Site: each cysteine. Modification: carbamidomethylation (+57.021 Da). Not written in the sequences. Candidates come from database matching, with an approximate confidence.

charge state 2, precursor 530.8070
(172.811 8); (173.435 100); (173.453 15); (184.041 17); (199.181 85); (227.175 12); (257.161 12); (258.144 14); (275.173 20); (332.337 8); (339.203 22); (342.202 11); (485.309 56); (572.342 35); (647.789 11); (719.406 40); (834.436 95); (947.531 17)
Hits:
- LLDFSPIQK, probability 0.99
Modifications: none | Monoisotopic mass: 1059.5964 Da | Error: +2.8 ppm | Measured neutral mass: 1059.599 Da | Order taken from the database: P6-I7, Q8-K9
What each peak is:
mz,ion
199.181,a2
227.175,b2
257.161,y2-18
258.144,y2-17
275.173,y2
339.203,internal-PIQ
342.202,b3
485.309,y4
572.342,y5
719.406,y6
834.436,y7
947.531,y8

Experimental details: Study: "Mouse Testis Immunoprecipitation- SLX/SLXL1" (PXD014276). The sample was obtained from Mus musculus. Sample conditions: material: testis lysate; treatment: SLX/SLXL1 antibody immunoprecipitation. Proteolysis: trypsin. The peptide ions were fragmented by HCD.